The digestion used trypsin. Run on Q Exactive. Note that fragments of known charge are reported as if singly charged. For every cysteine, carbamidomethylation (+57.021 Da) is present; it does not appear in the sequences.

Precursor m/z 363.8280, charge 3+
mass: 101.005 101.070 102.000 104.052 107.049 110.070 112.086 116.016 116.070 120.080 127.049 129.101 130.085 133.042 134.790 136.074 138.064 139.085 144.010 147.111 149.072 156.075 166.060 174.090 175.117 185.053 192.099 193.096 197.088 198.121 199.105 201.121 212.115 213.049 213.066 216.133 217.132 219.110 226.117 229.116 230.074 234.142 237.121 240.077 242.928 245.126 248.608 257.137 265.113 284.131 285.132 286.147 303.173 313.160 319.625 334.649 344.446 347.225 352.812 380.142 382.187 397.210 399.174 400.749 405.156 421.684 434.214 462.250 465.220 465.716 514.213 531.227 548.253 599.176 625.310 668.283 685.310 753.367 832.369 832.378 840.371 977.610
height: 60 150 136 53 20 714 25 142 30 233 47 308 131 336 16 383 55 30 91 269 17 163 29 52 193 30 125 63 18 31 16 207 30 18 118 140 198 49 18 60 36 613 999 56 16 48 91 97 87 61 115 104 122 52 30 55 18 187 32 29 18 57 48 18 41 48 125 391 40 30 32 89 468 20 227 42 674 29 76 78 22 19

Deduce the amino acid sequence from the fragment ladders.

A neutral mass of 1088.462 Da follows from the precursor at m/z 363.8280 with charge 3+.

y series, read from the C-terminus, beginning at water plus a proton (19.018):
y1 175.117: +156.099 = R
y2 303.173: +128.056 = Q
y3 434.214: +131.041 = M
y4 548.253: +114.039 = N
y5 685.310: +137.057 = H
y6 832.378: +147.068 = F
The whole peptide (MH+) lies 257.09 above the last y ion, matching a gap that could be C(+57.02) + P, or E + Q

Partial sequence: [257.09]FHNMQR.

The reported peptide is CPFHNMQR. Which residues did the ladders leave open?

C(cam)P accounts for the 257.09 gap (calc. 257.083).
Whole peptide: calculated 1088.464 Da, measured 1088.462.

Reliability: almost certain
Ions assigned:
| m/z | ion |
|---|---|
| 101.07 | Imm-Q |
| 104.05 | Imm-M |
| 110.07 | Imm-H |
| 112.09 | Imm-R-NH3 |
| 120.08 | Imm-F |
| 133.04 | a1 |
| 175.12 | y1 |
| 240.08 | b2-H2O |
| 286.15 | y2-NH3 |
| 303.17 | y2 |
| 319.63 | b5-H2O 2+ |
| 334.65 | y5-NH3 2+ |
| 399.17 | int(FHN) |
| 405.16 | b3 |
| 434.21 | y3 |
| 465.22 | y7 2+ |
| 531.23 | y4-NH3 |
| 548.25 | y4 |
| 668.28 | y5-NH3 |
| 685.31 | y5 |
| 832.38 | y6 |